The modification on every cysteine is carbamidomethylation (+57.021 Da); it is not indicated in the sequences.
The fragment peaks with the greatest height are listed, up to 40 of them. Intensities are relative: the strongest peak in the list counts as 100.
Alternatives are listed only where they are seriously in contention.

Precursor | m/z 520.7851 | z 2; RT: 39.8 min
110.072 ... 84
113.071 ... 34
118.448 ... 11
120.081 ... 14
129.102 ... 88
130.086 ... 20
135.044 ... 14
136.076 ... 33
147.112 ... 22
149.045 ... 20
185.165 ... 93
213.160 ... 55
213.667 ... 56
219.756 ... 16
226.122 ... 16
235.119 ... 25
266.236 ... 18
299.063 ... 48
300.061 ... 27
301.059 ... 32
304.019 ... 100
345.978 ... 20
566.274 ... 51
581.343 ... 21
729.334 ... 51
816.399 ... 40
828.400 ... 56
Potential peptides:
1) VLVYSSSGTK: 0.90
Modifications: none
Monoisotopic mass: 1039.5550 Da
Intensity explained: 44%
Taxon: Helicobacter cinaedi
Observed mass: 1039.556 Da
Residues the ladder does not order: V1-L2, S5-T9
Peaks accounted for:
110.072 ... 84 <?>
113.071 ... 34 <?>
118.448 ... 11 <?>
120.081 ... 14 <?>
129.102 ... 88 <y1-H2O>
130.086 ... 20 <y1-NH3>
135.044 ... 14 <?>
136.076 ... 33 <imm Y>
147.112 ... 22 <y1>
149.045 ... 20 <?>
185.165 ... 93 <a2>
213.160 ... 55 <b2>
213.667 ... 56 <?>
219.756 ... 16 <?>
226.122 ... 16 <?>
235.119 ... 25 <?>
266.236 ... 18 <?>
299.063 ... 48 <?>
300.061 ... 27 <?>
301.059 ... 32 <?>
304.019 ... 100 <?>
345.978 ... 20 <?>
566.274 ... 51 <y6>
581.343 ... 21 <?>
729.334 ... 51 <y7>
816.399 ... 40 <?>
828.400 ... 56 <y8>

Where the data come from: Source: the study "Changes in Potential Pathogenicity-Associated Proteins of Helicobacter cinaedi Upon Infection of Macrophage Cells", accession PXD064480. Sample organism: Helicobacter cinaedi CCUG 18818 = ATCC BAA-847. Sample details: strain: ATCC BAA-847. The digesting enzyme was trypsin. MS/MS acquired on Q Exactive HF.